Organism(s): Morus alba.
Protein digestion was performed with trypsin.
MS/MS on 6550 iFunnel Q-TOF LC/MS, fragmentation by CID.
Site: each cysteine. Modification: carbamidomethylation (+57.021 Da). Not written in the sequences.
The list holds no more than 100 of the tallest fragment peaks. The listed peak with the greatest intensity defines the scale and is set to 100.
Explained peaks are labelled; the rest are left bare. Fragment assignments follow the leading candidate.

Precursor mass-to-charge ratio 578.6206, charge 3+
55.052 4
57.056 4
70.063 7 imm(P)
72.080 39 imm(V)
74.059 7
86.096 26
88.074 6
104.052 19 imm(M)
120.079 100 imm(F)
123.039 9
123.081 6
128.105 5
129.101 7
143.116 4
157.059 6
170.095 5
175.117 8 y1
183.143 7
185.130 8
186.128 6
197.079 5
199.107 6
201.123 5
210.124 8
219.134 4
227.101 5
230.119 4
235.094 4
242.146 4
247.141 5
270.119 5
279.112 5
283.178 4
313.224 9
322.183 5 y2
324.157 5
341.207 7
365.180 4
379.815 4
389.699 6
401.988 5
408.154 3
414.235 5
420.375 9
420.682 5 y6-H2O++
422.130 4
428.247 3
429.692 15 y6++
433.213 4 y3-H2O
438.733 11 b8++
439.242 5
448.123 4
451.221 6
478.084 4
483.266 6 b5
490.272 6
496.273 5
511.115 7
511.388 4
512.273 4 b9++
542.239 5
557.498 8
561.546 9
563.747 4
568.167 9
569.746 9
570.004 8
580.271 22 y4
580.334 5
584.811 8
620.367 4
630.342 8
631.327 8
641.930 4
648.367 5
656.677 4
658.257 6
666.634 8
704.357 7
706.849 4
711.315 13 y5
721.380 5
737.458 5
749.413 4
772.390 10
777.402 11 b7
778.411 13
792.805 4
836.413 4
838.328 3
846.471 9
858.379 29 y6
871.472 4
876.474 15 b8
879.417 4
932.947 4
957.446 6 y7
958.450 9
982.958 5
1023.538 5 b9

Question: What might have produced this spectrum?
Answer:
* RPASAFFVFMEEFR (99%)

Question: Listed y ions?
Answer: y1, y2, y4, y5, y6 and y7.